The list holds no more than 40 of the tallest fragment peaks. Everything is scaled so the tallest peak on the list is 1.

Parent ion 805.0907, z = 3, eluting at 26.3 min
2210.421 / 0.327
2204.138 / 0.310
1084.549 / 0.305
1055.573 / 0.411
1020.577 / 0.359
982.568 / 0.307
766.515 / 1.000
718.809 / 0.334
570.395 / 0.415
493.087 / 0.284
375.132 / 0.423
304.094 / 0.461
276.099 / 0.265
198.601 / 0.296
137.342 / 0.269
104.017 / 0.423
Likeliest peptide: C(+71.04)EAAQAAGRFDDEIVPVPVKVK
Reliability: 40%
Runners-up: none of these (60%)
Fragment ions:
m/z 570.395: y5
m/z 766.515: y7
m/z 1055.573: y20++
m/z 304.094: b2
m/z 375.132: b3
m/z 1084.549: b20++
m/z 276.099: a2

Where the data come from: Organism: Eubacterium maltosivorans. The sample: material: cells; medium: basal medium with 2.5 g/L peptone and 2.5 g/L yeast extract; treatment: betaine; dose: 20 mM; time: late exponential phase. The digestion used trypsin. Spectra were recorded on Orbitrap Exploris 480 using HCD fragmentation.